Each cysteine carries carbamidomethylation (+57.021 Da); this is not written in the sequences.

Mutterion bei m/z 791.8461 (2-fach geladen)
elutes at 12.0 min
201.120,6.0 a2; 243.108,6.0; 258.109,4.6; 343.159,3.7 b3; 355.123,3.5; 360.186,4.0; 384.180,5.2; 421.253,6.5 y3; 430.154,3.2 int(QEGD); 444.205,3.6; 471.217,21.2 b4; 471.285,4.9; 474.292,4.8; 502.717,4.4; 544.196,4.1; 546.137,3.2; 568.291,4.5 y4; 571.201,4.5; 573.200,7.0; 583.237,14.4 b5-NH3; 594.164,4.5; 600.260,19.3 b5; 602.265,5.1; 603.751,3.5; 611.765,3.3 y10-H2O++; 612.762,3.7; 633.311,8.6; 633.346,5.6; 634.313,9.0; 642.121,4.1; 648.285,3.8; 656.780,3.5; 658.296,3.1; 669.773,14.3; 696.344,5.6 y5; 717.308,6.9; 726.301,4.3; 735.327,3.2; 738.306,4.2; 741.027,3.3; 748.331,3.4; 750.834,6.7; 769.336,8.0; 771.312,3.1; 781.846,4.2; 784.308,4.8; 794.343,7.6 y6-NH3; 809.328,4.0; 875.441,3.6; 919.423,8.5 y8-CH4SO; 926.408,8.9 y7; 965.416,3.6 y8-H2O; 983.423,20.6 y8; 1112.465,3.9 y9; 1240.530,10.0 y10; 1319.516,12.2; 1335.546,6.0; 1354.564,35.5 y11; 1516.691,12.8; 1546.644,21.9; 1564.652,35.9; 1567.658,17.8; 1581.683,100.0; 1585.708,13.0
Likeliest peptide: DLNQEGDDQM(+15.99)FVR
Reliability: very high
Mods: oxidation on M10 | Precursor error: +3.0 ppm | Cleavages seen: 8 of 12 | Source protein: Guanine nucleotide-binding protein alpha-1 subunit (GPA1, P08539) | Protein positions: 210-222 | Taxon: Saccharomyces cerevisiae | Observed mass: 1581.678 Da | Order not fixed by the main ion series: D1-L2, F11-R13

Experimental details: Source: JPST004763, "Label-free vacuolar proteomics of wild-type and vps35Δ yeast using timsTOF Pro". Source species: Saccharomyces cerevisiae. Conditions of this sample: strain: BY4741; material: isolated vacuoles; genotype: vps35 deletion; time: stationary phase. Protease used: trypsin. Tandem mass spectra were obtained on timsTOF Pro.